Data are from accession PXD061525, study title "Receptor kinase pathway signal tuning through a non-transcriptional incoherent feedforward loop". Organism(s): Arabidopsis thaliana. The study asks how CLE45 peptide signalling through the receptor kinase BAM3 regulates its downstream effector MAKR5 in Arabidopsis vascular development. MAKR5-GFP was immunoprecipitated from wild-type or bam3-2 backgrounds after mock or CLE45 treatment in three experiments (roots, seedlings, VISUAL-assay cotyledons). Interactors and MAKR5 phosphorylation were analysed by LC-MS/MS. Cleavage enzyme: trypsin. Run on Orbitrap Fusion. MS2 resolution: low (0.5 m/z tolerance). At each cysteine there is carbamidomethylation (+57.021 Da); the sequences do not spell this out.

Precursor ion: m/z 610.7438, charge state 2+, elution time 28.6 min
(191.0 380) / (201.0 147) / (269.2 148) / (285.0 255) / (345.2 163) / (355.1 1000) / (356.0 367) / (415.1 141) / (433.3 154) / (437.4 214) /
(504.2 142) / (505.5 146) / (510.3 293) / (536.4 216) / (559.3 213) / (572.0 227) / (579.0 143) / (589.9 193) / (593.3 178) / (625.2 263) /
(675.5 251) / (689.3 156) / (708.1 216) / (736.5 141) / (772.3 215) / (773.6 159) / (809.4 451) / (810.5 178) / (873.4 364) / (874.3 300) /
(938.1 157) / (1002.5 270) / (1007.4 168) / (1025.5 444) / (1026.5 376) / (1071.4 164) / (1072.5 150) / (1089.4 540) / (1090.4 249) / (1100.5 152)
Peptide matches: {"MSETM(+15.99)DSFEK": "99%"}
Mods: oxidation on M5
Elemental formula: C49H77N11O21S2
Calculated monoisotopic mass: 1219.4737 Da
Mass error: -0.5 ppm
Backbone bonds with an ion: 6 of 9
Residues the ladder does not order: S7-K10
What each peak is: y9 at 1089.4, a2 at 191.0, y7 at 873.4, y4 at 510.3, y8 at 1002.5, y5 at 625.2, y9 iso1 at 1090.4, y6 at 772.3, y7 2+ at 437.4, y9-H2O at 1071.4, b2-H2O at 201.0